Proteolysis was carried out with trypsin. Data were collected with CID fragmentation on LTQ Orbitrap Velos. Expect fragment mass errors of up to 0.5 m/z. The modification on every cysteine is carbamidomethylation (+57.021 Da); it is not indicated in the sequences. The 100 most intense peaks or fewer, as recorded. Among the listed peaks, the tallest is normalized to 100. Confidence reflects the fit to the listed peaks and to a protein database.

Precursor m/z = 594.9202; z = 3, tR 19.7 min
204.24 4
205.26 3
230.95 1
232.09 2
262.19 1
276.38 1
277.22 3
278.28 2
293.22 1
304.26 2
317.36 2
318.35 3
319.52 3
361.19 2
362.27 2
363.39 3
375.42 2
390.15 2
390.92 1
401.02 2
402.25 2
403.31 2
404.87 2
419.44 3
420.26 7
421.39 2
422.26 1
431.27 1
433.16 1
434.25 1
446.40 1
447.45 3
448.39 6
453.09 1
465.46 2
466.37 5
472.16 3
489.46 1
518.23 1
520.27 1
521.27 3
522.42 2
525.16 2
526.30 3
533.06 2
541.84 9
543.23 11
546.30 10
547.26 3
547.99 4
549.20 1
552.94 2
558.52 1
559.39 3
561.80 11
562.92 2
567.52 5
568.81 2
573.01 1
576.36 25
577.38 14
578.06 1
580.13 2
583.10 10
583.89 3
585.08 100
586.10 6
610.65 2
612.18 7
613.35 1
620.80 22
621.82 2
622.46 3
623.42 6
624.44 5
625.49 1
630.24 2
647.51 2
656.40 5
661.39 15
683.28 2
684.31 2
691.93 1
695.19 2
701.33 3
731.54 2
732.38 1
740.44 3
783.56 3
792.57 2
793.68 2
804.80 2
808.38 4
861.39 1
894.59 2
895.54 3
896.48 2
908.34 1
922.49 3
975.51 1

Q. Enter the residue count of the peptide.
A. It has 17 residues.

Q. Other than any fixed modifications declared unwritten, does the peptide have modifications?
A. No reportable modification.

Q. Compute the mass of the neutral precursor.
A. 1781.739 Da; that is (m/z − 1.00728) times 3.

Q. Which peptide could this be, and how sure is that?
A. AQNSAASACNFDGNAER
How sure: 99%

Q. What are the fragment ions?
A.
y_2+	304.26
y_9++	541.84
b_6+	543.23
y_5+	546.30
y_5+ M+1	547.26
b_11++	561.80
y_11++	620.80
b_7+	630.24
y_12++	656.40
y_6+	661.39
b_8+	701.33
y_7+	808.38
y_8+	922.49

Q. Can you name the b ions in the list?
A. b6, b7, b8 and b11.